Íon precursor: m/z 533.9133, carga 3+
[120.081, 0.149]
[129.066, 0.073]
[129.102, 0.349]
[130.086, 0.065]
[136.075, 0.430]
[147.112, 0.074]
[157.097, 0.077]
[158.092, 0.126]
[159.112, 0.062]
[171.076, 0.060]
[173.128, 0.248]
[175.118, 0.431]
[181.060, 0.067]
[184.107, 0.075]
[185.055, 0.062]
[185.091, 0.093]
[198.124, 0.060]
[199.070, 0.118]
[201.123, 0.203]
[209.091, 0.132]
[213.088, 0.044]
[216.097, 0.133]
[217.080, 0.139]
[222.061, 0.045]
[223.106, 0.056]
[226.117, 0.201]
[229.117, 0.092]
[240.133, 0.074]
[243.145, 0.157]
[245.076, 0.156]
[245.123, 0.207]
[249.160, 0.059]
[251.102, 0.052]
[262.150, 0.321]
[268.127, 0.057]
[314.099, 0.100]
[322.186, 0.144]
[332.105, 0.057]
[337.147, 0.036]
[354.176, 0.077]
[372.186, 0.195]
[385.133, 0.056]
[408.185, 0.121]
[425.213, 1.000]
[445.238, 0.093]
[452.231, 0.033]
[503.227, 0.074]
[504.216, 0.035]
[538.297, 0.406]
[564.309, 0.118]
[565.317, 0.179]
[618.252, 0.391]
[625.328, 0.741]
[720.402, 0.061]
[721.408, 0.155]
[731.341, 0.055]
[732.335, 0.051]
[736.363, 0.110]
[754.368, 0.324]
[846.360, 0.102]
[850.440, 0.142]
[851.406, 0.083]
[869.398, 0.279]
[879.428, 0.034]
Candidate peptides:
1. NKEMDIDESLYSR	secure, 99%
Theoretical neutral mass: 1598.7246 Da
Error: -4.1 ppm
Cleavages seen: 11 of 12
Observed mass: 1598.718 Da
Stretches of unproven order: N1-K2
Ions assigned: 136.08 = immonium Y, 158.09 = y1-NH3, 173.13 = internal-SL-CO, 175.12 = y1, 199.07 = internal-ES-H2O, 201.12 = internal-SL, 217.08 = internal-ES, 223.11 = internal-YS-CO, 226.12 = b2-NH3, 229.12 = internal-DI, 243.15 = b2, 245.08 = internal-DE, 245.12 = y2-NH3, 251.10 = internal-YS, 262.15 = y2, 314.10 = internal-DES-H2O, 332.11 = internal-DES, 354.18 = b3-H2O, 372.19 = b3, 408.19 = y3-NH3, 425.21 = y3, 503.23 = b4, 538.30 = y4, 618.25 = b5, 625.33 = y5, 731.34 = b6, 736.36 = y6-H2O, 754.37 = y6, 846.36 = b7, 869.40 = y7

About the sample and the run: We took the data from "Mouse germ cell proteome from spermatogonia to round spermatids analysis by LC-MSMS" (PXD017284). The sample comes from Mus musculus. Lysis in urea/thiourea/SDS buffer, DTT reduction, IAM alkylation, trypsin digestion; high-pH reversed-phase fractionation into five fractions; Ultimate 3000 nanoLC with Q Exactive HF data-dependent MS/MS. Recorded for this sample: material: male germ cells; fraction: fraction 1. The proteins were cleaved with trypsin. The fragmentation method was HCD, and the measurements were made on Q Exactive HF.